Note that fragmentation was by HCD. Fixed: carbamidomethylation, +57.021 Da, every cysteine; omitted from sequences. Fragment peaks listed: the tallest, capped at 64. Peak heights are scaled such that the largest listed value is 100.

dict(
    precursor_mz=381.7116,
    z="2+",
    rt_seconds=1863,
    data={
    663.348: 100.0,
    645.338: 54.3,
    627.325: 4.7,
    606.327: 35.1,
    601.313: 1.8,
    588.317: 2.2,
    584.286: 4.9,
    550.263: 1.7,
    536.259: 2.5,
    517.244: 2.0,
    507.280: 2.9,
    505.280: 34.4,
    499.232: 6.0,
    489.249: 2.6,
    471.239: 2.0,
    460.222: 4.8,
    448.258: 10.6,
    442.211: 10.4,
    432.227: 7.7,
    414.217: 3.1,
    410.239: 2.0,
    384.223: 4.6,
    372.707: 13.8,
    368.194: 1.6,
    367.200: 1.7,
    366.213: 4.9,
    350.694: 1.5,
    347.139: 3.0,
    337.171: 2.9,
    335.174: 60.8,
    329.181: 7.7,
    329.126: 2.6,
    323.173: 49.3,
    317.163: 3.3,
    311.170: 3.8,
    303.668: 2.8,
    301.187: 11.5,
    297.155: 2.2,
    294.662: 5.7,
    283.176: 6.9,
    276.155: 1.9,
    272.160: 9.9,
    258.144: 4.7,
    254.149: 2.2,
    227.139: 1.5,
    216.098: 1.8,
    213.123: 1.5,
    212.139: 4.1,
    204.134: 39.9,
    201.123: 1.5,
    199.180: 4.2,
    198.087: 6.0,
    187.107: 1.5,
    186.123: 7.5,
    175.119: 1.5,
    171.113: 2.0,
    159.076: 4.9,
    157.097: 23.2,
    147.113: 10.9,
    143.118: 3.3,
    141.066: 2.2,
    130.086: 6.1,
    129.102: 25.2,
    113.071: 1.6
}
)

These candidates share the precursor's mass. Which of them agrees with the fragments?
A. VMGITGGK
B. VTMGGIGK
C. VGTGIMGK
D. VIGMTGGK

C, namely VGTGIMGK.

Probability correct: 99%
Labelled peaks: 147.113 = y1, 204.134 = y2, 335.174 = y3, 448.258 = y4, 505.280 = y5, 606.327 = y6, 303.668 = y6++, 663.348 = y7, 157.097 = b2, 258.144 = b3, 130.086 = y1-NH3, 186.123 = y2-H2O, 187.107 = y2-NH3, 317.163 = y3-H2O, 588.317 = y6-H2O, 294.662 = y6-H2O++, 645.338 = y7-H2O, 323.173 = y7-H2O++, 297.155 = b4-H2O, 410.239 = b5-H2O, 129.102 = a2, 372.707 = precursor-H2O++, 141.066 = internal GT-H2O, 143.118 = internal GI-CO, 159.076 = internal GT, 171.113 = internal GI, 198.087 = internal GTG-H2O, 216.098 = internal GTG, 254.149 = internal TGI-H2O, 272.160 = internal TGI, 329.181 = internal GTGI